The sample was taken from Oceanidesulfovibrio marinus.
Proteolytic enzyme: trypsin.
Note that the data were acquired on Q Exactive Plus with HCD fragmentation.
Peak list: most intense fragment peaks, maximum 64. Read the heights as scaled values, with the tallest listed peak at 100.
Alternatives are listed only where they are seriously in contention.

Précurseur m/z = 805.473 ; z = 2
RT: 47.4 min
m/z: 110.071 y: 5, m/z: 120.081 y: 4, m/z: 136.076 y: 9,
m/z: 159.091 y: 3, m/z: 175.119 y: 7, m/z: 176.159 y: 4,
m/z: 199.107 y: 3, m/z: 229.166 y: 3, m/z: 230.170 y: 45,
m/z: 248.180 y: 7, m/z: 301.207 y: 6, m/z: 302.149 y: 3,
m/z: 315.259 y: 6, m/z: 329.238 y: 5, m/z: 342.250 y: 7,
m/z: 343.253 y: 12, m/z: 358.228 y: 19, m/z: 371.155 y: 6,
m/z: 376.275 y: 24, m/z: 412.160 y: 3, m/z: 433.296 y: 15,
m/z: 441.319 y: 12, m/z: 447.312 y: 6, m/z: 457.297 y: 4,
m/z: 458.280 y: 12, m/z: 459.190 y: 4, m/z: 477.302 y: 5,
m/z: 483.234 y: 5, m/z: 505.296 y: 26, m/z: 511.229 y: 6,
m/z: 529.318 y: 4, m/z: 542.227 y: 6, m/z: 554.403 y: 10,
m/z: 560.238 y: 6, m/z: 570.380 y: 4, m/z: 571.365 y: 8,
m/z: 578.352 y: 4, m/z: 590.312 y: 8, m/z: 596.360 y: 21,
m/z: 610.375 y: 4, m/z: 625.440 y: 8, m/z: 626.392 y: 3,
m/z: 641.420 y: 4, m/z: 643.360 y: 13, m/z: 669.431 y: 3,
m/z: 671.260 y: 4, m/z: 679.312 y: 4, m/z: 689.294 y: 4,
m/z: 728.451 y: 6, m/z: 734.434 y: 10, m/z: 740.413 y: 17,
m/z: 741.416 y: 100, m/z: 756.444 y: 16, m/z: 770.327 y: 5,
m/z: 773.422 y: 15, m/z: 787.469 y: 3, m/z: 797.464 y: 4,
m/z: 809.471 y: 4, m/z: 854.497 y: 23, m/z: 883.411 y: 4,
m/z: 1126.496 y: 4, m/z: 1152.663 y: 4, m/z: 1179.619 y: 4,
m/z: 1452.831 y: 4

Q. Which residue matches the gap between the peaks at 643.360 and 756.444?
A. The difference is 113.084, which corresponds to leucine or isoleucine (L/I), residue mass 113.084.

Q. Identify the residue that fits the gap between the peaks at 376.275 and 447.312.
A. The interval measures 71.037 and matches alanine (A), residue mass 71.037.

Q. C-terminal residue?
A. Lysine (K)

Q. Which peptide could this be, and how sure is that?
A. (tmt)-LDANIPFYAK(tmt)
Confidence: near certain, 99%

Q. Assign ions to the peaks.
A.
ion	m/z
F immonium	120.081
Y immonium	136.076
tag ion	230.170
a1	315.259
b1	343.253
y1	376.275
y2	447.312
b2	458.280
b3	529.318
y3	610.375
b4	643.360
a5	728.451
y4-NH3	740.413
b5	756.444
y5	854.497
y8	1152.663

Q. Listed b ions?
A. b1, b2, b3, b4 and b5.